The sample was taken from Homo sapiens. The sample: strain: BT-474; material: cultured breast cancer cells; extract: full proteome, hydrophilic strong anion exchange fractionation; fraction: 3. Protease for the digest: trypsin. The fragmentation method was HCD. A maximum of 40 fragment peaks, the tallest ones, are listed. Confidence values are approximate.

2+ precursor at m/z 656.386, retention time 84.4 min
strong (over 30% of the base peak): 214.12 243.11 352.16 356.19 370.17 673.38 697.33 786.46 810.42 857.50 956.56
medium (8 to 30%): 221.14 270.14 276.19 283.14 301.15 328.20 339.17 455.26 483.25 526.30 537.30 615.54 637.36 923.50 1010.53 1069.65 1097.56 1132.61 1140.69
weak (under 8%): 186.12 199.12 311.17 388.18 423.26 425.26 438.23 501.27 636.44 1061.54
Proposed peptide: (+43.01)-QALVAIFTHLR, probability 0.90
Mods: carbamylation on the N-terminus | Calculated mass: 1310.7459 Da | Bonds covered: 6 of 10 | Source protein: Cytoplasmic dynein 1 heavy chain 1 (DYNC1H1, Q14204) | Location: 355-365 | Taxon: Homo sapiens
Assigned peaks: 243.11 b2; 328.20 a3; 339.17 b3-NH3; 356.19 b3; 425.26 y3; 438.23 b4-NH3; 455.26 b4; 673.38 y5; 857.50 y7; 956.56 y8; 1069.65 y9; 1140.69 y10